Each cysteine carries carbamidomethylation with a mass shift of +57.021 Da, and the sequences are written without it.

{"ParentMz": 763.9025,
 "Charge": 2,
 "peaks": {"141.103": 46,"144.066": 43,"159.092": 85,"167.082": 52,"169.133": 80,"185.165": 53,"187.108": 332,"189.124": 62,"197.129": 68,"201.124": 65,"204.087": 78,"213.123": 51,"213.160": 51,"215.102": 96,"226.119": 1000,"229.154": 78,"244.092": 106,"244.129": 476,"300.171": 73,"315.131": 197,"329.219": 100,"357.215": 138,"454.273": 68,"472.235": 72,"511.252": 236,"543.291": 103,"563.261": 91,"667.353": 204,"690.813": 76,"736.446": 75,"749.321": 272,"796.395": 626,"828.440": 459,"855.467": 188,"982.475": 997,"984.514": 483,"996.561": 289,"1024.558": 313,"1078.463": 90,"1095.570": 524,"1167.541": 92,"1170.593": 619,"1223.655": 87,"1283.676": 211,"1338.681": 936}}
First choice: GSVLWERPVAQDVA
Estimated probability: 0.99
Modified residues: none
Calculated monoisotopic mass: 1525.7889 Da
Precursor error: +1.0 ppm
Matched intensity: 66%
Bond coverage: 8 of 13
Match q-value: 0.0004
Residues whose order the peaks leave open: G1-V3, P8-V9, A10-Q11, V13-A14
Peak labels: 159.092 -> imm W; 169.133 -> internal PV-CO; 185.165 -> internal VL-CO; 187.108 -> internal SV; 189.124 -> y2; 197.129 -> internal PV; 213.160 -> internal VL; 215.102 -> internal DV; 226.119 -> b3-H2O; 244.092 -> internal QD; 244.129 -> b3; 300.171 -> internal LW; 315.131 -> internal AQD; 329.219 -> a4; 357.215 -> b4; 511.252 -> internal PVAQD; 543.291 -> b5; 828.440 -> b7; 855.467 -> y8; 984.514 -> y9; 996.561 -> a9; 1024.558 -> b9; 1170.593 -> y10; 1223.655 -> b11; 1283.676 -> y11; 1338.681 -> b12

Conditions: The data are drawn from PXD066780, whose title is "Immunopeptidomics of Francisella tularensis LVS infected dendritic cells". No protease digestion was performed before the peptides were measured. Spectra were acquired on Q Exactive.